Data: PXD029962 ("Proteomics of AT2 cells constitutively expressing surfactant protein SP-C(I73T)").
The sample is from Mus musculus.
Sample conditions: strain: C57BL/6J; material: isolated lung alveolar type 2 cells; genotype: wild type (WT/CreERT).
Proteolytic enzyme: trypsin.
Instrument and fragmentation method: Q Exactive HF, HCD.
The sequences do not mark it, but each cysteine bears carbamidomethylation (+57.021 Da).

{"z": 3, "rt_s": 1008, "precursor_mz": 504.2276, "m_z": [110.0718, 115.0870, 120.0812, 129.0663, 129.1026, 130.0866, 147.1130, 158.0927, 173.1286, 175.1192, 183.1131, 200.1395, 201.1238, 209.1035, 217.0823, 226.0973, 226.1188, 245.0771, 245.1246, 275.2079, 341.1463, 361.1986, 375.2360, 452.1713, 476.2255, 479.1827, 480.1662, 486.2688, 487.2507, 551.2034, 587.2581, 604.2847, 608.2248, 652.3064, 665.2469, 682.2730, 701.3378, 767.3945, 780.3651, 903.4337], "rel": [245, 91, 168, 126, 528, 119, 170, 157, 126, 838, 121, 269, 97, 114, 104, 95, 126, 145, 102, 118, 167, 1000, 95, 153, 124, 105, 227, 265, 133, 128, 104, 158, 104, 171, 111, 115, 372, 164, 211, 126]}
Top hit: QCAHAGGQPQDWR [0.99]
Modifications: only the fixed ones; Formula: C62H91N23O20S; Calculated mass: 1509.6531 Da; Mass error: +5.2 ppm; Bond coverage: 6 of 12; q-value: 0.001
Peak labels: {"110.07": "immonium H", "129.07": "AG internal", "158.09": "y1-NH3", "175.12": "y1", "209.10": "AH internal", "226.12": "QP internal", "341.15": "PQD internal", "361.20": "y2", "476.23": "y3", "479.18": "b4-H2O", "480.17": "b4-NH3", "551.20": "b5-NH3", "587.26": "y4-NH3", "604.28": "y4", "608.22": "b6-NH3", "665.25": "b7-NH3", "682.27": "b7", "701.34": "y5"}